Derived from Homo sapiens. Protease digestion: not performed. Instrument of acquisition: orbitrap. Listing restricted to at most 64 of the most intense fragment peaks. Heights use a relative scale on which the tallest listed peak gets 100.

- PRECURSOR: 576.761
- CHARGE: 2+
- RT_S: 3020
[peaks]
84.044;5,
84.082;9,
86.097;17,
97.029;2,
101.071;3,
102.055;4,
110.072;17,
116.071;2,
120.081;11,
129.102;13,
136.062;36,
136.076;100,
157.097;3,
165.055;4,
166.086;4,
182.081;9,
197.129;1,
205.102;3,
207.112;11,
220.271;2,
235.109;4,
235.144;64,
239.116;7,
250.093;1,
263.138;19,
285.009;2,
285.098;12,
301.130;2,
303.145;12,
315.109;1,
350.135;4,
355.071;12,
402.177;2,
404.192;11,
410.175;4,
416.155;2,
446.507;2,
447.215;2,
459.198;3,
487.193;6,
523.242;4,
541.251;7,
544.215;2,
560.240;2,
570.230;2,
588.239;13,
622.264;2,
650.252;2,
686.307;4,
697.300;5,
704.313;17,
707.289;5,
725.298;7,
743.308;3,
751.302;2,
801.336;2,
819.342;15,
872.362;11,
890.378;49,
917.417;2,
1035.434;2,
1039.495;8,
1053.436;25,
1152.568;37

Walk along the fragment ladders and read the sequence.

The precursor appears at m/z 576.761 with charge 2+; its neutral mass is 1151.507 Da.

y series from the C-terminal end, starting value H2O + H+ (19.018):
y1 166.086: +147.068 = F
y2 303.145: +137.059 = H
y3 404.192: +101.047 = T
y4 541.251: +137.059 = H
y5 704.313: +163.062 = Y
y6 819.342: +115.029 = D
y7 890.378: +71.036 = A
y8 1053.436: +163.058 = Y
Remainder from the last y ion to MH+: 99.08 = V

Record: peptide VYADYHTHF, matched; mass 1151.504 Da, calculated.

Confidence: near certain, 99%
Fragment ions:
Imm-Y	136.076
a2	235.144
y7	890.378
y8	1053.436
b2	263.138
y5	704.313
Imm-H	110.072
y6	819.342
y2	303.145
Imm-F	120.081
y7-H2O	872.362
y3	404.192
int(YA-CO)	207.112
y4	541.251
int(HT)	239.116
int(ADYH)	487.193
int(YA)	235.109
y4-H2O	523.242
y1	166.086
int(YAD)	350.135
y6++	410.175
y5-H2O	686.307
int(YHT)	402.177
y6-H2O	801.336
y8-H2O	1035.434
int(YH)	301.130
int(DYH)	416.155